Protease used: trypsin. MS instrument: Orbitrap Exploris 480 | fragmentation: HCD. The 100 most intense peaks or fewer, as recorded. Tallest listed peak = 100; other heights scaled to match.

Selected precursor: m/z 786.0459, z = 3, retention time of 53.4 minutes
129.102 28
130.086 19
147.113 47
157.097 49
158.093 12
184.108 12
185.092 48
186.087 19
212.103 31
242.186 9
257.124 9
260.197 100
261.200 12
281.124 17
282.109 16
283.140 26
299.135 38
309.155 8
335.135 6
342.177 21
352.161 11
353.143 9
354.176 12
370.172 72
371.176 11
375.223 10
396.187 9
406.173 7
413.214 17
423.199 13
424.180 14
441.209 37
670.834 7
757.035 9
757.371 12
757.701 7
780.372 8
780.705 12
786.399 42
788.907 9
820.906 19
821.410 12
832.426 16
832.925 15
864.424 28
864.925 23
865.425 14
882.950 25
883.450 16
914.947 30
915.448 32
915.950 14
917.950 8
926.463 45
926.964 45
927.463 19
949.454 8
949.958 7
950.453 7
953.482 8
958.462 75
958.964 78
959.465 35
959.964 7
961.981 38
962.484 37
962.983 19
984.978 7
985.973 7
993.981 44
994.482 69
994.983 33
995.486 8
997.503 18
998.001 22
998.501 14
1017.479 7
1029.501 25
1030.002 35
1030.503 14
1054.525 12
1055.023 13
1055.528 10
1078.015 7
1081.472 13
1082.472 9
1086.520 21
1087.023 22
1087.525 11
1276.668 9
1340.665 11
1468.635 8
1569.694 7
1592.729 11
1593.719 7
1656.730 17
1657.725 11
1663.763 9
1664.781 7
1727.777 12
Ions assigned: 147.11 y1; 260.20 y2; 375.22 y3; 1340.67 y12; 670.83 y12++; 820.91 y15++; 864.42 y16++; 914.95 y17++; 958.46 y18++; 993.98 y19++; 1029.50 y20++; 1086.52 y21++; 757.04 y22+++; 185.09 b2; 299.14 b3; 370.17 b4; 441.21 b5; 129.10 y1-H2O; 130.09 y1-NH3; 242.19 y2-H2O; 1276.67 y12-CH4SO; 788.91 y15-CH4SO++; 832.43 y16-CH4SO++; 882.95 y17-CH4SO++; 926.46 y18-CH4SO++; 949.45 y18-H2O++; 961.98 y19-CH4SO++; 984.98 y19-H2O++; 997.50 y20-CH4SO++; 1054.53 y21-CH4SO++; 1078.02 y21-NH3++; 281.12 b3-H2O; 282.11 b3-NH3; 352.16 b4-H2O; 353.14 b4-NH3; 423.20 b5-H2O; 424.18 b5-NH3; 157.10 a2; 342.18 a4; 413.21 a5; 780.37 p-NH3+++; 158.09 int NA-CO; 184.11 int PN-CO; 186.09 int NA; 212.10 int PN; 257.12 int NAA; 283.14 int PNA; 354.18 int PNAA; 261.20 y2 13C; 371.18 b4 13C; 757.37 y22+++ 13C; 757.70 y22+++ 13C2; 780.71 p-NH3+++ 13C; 821.41 y15++ 13C; 832.93 y16-CH4SO++ 13C; 864.93 y16++ 13C; 865.43 y16++ 13C2; 883.45 y17-CH4SO++ 13C; 915.45 y17++ 13C; 915.95 y17++ 13C2; 926.96 y18-CH4SO++ 13C; 927.46 y18-CH4SO++ 13C2; 949.96 y18-H2O++ 13C; 950.45 y18-H2O++ 13C2; 958.96 y18++ 13C; 959.47 y18++ 13C2; 959.96 y18++ 13C3; 962.48 y19-CH4SO++ 13C; 962.98 y19-CH4SO++ 13C2; 994.48 y19++ 13C; 994.98 y19++ 13C2; 995.49 y19++ 13C3; 998.00 y20-CH4SO++ 13C; 998.50 y20-CH4SO++ 13C2; 1030.00 y20++ 13C; 1030.50 y20++ 13C2; 1055.02 y21-CH4SO++ 13C; 1055.53 y21-CH4SO++ 13C2; 1087.02 y21++ 13C; 1087.53 y21++ 13C2
Top candidate: SPNAASTSSNVTM(ox)TRGAANFDIK [high]
Molecular formula: C96H158N30O37S | Calculated monoisotopic mass: 2355.1125 Da | Share of listed intensity explained: 90% | Backbone bonds with an ion: 12 of 22 | Residues whose order the peaks leave open: S9-V11, T12-F20